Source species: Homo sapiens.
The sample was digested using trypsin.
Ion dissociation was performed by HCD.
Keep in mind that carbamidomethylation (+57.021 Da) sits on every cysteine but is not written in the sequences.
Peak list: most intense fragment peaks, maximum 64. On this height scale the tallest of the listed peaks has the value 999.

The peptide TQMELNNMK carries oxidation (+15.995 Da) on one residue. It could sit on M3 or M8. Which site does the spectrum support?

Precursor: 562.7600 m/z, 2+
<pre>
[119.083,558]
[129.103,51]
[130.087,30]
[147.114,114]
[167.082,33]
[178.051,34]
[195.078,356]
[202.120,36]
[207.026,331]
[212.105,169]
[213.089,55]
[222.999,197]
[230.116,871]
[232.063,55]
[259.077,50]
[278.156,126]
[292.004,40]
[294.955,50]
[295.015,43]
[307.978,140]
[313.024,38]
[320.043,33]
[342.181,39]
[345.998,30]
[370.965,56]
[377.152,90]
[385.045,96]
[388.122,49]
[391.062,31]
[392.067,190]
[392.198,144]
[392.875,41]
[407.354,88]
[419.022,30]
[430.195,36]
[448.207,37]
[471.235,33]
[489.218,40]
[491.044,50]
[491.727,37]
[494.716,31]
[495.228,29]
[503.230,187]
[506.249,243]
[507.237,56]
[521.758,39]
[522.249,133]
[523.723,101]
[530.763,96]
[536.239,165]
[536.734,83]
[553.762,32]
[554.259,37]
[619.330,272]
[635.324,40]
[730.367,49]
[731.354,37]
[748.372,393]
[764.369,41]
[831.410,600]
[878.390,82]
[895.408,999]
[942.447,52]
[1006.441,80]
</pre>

The modified residue is M3: TQM[Oxidation]ELNNMK. The modification must be on M3, not on M8, to fit y3 at 392.198, y5 at 619.330 and y6 at 748.372.

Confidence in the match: almost certain, 99%
Fragment assignments: 129.10 -> y1-H2O | 130.09 -> y1-NH3 | 147.11 -> y1 | 202.12 -> a2 | 212.11 -> b2-H2O | 213.09 -> b2-NH3 | 230.12 -> b2 | 278.16 -> y2 | 342.18 -> internal LNN | 377.15 -> b3 | 392.20 -> y3 | 448.21 -> y7++ | 489.22 -> y4-NH3 | 503.23 -> y8-H2O++ | 530.76 -> precursor-CH4SO++ | 553.76 -> precursor-H2O++ | 554.26 -> precursor-H2O++ isotope | 619.33 -> y5 | 730.37 -> y6-H2O | 748.37 -> y6 | 831.41 -> y7-CH4SO | 878.39 -> y7-NH3 | 895.41 -> y7 | 1006.44 -> y8-NH3